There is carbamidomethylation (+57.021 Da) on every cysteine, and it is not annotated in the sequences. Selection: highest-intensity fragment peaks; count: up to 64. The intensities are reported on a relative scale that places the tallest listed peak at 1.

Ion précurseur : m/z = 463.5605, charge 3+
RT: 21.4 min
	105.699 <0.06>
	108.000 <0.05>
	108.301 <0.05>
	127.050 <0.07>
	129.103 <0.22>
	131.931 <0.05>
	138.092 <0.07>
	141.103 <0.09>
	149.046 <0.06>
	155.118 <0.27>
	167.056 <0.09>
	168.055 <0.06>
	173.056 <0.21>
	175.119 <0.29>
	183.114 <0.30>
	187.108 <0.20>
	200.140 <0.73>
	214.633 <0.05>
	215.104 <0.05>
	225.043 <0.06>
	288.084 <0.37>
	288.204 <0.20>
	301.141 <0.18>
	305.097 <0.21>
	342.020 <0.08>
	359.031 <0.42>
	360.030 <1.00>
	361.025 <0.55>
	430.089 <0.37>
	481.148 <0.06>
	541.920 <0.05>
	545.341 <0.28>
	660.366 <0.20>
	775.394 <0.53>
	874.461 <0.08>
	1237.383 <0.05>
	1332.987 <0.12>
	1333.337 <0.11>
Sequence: NLGDDVDDEKLR (0.99)
Monoisotopic mass: 1387.6579 Da
Precursor mass error: +1.2 ppm
Bonds covered: 6 of 11
Protein match: Polyadenylate-binding protein (SMACR_03445, A0A8S8ZXM2)
Taxon: Sordaria macrospora
Precursor neutral mass: 1387.660 Da
Fragment assignments: y(1)+ +R at 175.119, y(2)+ +L at 288.204, y(4)+ +EK at 545.341, y(5)+ +D at 660.366, y(6)+ +D at 775.394, y(7)+ +V at 874.461, a(2)+ at 200.140, int GDD at 288.084

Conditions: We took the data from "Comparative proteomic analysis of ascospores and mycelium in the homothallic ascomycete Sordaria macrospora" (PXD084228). The sample analysed here came from Sordaria macrospora. Sample conditions: genotype: wild type; medium: SWG medium. The proteins underwent trypsin digestion. Tandem mass spectra were obtained on Q Exactive HF by means of HCD fragmentation.